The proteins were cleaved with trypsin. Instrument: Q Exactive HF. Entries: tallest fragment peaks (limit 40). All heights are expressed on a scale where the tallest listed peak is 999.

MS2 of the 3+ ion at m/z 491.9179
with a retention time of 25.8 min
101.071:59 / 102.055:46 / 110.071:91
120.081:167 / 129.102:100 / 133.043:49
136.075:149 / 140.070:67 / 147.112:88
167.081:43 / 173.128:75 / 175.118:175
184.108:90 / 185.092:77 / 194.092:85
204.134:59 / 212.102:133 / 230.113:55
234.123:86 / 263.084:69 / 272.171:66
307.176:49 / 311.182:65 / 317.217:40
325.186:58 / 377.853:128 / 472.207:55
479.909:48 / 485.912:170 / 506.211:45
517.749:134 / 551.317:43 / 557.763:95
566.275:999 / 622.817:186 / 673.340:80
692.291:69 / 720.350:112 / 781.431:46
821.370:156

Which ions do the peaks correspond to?
  175.118 y1 +R
  506.211 y4 +C[Carbamidomethyl]GN
  821.370 y7 +PAF
  517.749 y9(2+) +GR
  566.275 y10(2+) +P
  377.853 y10(3+)
  622.817 y11(2+) +I
  673.340 y12(2+) +T
  230.113 b2 +QT
  557.763 y10-NH3(2+)
  212.102 b2-H2O
  325.186 b3-H2O
  101.071 a1
  485.912 prec-H2O(3+)
  311.182 internal PGR
  120.081 F immonium
  133.043 C(cam) immonium

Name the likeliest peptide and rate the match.
* QTIPGRPAFC[Carbamidomethyl]GNR (confidence 99%)